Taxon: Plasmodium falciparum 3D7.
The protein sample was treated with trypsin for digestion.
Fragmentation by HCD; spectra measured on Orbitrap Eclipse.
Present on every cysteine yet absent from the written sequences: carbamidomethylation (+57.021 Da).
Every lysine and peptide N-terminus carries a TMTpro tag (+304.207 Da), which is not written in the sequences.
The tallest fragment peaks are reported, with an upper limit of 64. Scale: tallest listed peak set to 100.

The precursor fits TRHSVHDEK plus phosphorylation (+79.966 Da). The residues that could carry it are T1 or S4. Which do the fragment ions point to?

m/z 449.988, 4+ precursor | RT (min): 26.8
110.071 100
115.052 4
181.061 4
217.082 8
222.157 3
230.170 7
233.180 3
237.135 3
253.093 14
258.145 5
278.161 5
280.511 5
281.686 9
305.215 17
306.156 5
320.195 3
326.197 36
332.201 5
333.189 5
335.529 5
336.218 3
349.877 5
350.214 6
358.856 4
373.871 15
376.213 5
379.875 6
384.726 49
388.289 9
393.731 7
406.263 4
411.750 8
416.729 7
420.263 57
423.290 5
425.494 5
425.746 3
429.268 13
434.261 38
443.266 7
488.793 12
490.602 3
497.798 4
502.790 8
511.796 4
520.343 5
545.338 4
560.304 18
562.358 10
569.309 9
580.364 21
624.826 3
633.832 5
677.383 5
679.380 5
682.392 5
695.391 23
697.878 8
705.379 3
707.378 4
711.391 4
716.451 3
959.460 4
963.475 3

TRHS[+79.9663]VHDEK, with S4 as the site. Ion(s) b2 2+ at 281.686, b3 2+ at 350.214 and b1 at 406.263: match for S4, no match for T1.

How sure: almost certain
Fragment annotation: 110.071 immonium H; 384.726 b4-H3PO4 2+; 434.261 b5-H3PO4 2+; 695.391 y3; 580.364 y2; 560.304 b7-H3PO4 2+; 305.215 intact tag; 253.093 internal HD; 281.686 b2 2+; 569.309 y7-H3PO4 2+; 502.790 b6-H3PO4 2+; 416.729 y4 2+; 350.214 b3 2+; 425.494 p-H3PO4 4+; 677.383 y3-H2O; 682.392 b3-NH3; 406.263 b1; 545.338 b2-NH3; 425.746 p-H3PO4 4+ iso1; 624.826 b8-H3PO4 2+; 237.135 internal VH